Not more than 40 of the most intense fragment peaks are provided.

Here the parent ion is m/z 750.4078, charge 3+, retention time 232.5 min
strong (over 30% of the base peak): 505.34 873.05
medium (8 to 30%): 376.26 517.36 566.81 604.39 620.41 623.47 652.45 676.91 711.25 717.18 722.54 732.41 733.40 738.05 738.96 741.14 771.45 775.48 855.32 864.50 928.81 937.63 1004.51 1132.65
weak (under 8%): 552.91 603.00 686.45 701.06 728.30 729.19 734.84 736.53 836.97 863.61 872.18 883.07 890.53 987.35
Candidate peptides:
1. (tmt)-LSEIVDM(ox)VLNDGNVEK(tmt) 0.99
Calculated monoisotopic mass: 2248.2026 Da
Explained intensity: 53%
Species: Rattus norvegicus
Observed mass: 2248.202 Da
Explained peaks: {"376.26": "y(1)", "505.34": "y(2)", "604.39": "y(3)", "775.48": "y(5)", "890.53": "y(6)", "1004.51": "y(7)", "771.45": "b(5)", "517.36": "b(7) 2+", "1132.65": "b(8)", "566.81": "b(8) 2+", "623.47": "b(9) 2+", "738.05": "b(11) 2+", "873.05": "b(14) 2+", "937.63": "b(15) 2+", "836.97": "y(13)-H2O 2+"}

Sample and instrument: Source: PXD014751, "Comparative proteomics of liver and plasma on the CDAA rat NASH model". The sample derives from Rattus norvegicus. Protein digestion was performed with trypsin. The spectra come from Orbitrap Fusion Lumos, and fragmentation was by CID. MS2 resolution: low (0.5 m/z tolerance).